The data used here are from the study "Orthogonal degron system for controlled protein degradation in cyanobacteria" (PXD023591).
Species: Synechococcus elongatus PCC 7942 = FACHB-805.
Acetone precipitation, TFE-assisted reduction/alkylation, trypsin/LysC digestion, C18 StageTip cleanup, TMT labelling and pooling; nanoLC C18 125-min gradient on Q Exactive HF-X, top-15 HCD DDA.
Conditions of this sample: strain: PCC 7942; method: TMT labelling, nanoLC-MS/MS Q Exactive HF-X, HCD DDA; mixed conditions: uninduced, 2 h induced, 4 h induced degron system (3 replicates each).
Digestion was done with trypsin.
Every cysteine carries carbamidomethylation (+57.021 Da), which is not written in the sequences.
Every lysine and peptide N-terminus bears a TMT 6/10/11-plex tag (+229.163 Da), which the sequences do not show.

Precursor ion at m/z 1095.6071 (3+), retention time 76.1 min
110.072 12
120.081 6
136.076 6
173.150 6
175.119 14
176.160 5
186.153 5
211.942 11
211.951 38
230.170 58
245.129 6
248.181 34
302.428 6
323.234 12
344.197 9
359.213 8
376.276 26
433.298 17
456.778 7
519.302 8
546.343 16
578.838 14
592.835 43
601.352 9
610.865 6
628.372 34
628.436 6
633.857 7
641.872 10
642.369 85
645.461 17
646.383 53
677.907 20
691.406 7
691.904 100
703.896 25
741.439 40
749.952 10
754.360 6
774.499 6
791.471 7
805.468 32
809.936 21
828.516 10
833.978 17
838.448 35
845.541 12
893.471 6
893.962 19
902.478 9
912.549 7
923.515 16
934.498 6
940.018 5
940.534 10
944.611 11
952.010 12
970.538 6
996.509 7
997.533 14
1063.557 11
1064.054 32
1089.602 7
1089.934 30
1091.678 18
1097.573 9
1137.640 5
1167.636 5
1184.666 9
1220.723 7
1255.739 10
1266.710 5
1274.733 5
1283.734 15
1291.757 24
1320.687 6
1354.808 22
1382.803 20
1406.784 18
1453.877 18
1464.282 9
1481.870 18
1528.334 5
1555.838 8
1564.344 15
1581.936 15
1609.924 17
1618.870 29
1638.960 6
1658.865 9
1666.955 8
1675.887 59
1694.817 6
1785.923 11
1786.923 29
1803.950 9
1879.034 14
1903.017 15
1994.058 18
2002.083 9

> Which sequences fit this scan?
EQRPSLPFVVVQGPDDAEFVAELRK
Match confidence: firm

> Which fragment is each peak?
imm F (120.081) | cleaved tag (230.170) | internal PF (245.129) | y3²⁺ (323.234) | internal PFV (344.197) | b1 (359.213) | y1 (376.276) | b7²⁺ (519.302) | y7²⁺ (546.343) | b8²⁺ (592.835) | y8²⁺ (610.865) | y3-NH3 (628.436) | b9-NH3²⁺ (633.857) | b9²⁺ (642.369) | y3 (645.461) | y9²⁺ (646.383) | b10²⁺ (691.904) | y10²⁺ (703.896) | b11²⁺ (741.439) | y4 (774.499) | b12²⁺ (805.468) | y12²⁺ (809.936) | y5-NH3 (828.516) | b13²⁺ (833.978) | y13²⁺ (838.448) | y5 (845.541) | y14-H2O²⁺ (893.471) | y14-NH3²⁺ (893.962) | y14²⁺ (902.478) | a6 (912.549) | b6-NH3 (923.515) | b15²⁺ (940.018) | b6 (940.534) | y6 (944.611) | y15²⁺ (952.010) | b16²⁺ (997.533) | prec-H2O³⁺ (1089.602) | prec-NH3³⁺ (1089.934) | y7 (1091.678) | b18²⁺ (1097.573) | b8-NH3 (1167.636) | b8 (1184.666) | y8 (1220.723) | a9 (1255.739) | b9-NH3 (1266.710) | y9-NH3 (1274.733) | b9 (1283.734) | y9 (1291.757) | b22²⁺ (1320.687) | a10 (1354.808) | b10 (1382.803) | y10 (1406.784) | a11 (1453.877) | b11 (1481.870) | a12 (1581.936) | b12 (1609.924) | y12 (1618.870) | a13 (1638.960) | y13-NH3 (1658.865) | b13 (1666.955) | y13 (1675.887) | y14-H2O (1785.923) | y14-NH3 (1786.923) | y14 (1803.950) | b15 (1879.034) | y15 (1903.017) | b16 (1994.058) | y16 (2002.083)

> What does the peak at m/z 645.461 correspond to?
The peak at m/z 645.461 is the ion y3, which here means the last 3 residues (LRK), charge 1+.

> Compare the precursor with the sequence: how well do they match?
The calculated m/z comes out at 1095.6063, for an error of +0.7 ppm.

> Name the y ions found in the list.
y1, y3, y4, y5, y6, y7, y8, y9, y10, y12, y13, y14, y15 and y16.